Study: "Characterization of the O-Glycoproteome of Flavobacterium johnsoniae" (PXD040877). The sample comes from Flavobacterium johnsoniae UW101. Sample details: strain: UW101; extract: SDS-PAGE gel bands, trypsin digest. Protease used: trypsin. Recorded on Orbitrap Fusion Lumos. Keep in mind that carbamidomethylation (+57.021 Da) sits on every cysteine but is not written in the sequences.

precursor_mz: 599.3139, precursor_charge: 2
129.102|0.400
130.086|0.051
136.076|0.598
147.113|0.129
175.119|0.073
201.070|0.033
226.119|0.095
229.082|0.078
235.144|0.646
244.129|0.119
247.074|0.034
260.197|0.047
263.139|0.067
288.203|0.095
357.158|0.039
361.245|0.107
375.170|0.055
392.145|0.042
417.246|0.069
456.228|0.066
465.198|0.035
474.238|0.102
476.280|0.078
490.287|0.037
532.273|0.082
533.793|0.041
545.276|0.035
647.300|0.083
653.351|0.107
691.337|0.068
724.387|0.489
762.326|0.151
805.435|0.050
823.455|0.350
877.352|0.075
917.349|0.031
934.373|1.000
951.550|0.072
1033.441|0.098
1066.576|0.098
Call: MDKVAYETLK [99%]
Modifications: none | Theoretical neutral mass: 1196.6111 Da | Precursor error: +1.8 ppm | Intensity explained: 52% | Bond coverage: 9 of 9 | From protein: Lipid/polyisoprenoid-binding YceI-like domain-containing protein (Fjoh_1780, A5FJ04) | Location: 92-101 | Peptide ends: one end was not made by the enzyme
Ion assignments:
129.102|0.400 <y(1)-H2O>
130.086|0.051 <y(1)-NH3>
136.076|0.598 <Y immonium>
147.113|0.129 <y(1)>
175.119|0.073 <n/a>
201.070|0.033 <n/a>
226.119|0.095 <n/a>
229.082|0.078 <n/a>
235.144|0.646 <n/a>
244.129|0.119 <int(DK)>
247.074|0.034 <b(2)>
260.197|0.047 <y(2)>
263.139|0.067 <n/a>
288.203|0.095 <n/a>
357.158|0.039 <b(3)-H2O>
361.245|0.107 <y(3)>
375.170|0.055 <b(3)>
392.145|0.042 <n/a>
417.246|0.069 <n/a>
456.228|0.066 <b(4)-H2O>
465.198|0.035 <int(AYET)>
474.238|0.102 <b(4)>
476.280|0.078 <y(8)++>
490.287|0.037 <y(4)>
532.273|0.082 <n/a>
533.793|0.041 <y(9)++>
545.276|0.035 <b(5)>
647.300|0.083 <n/a>
653.351|0.107 <y(5)>
691.337|0.068 <n/a>
724.387|0.489 <y(6)>
762.326|0.151 <n/a>
805.435|0.050 <n/a>
823.455|0.350 <y(7)>
877.352|0.075 <n/a>
917.349|0.031 <n/a>
934.373|1.000 <n/a>
951.550|0.072 <y(8)>
1033.441|0.098 <n/a>
1066.576|0.098 <y(9)>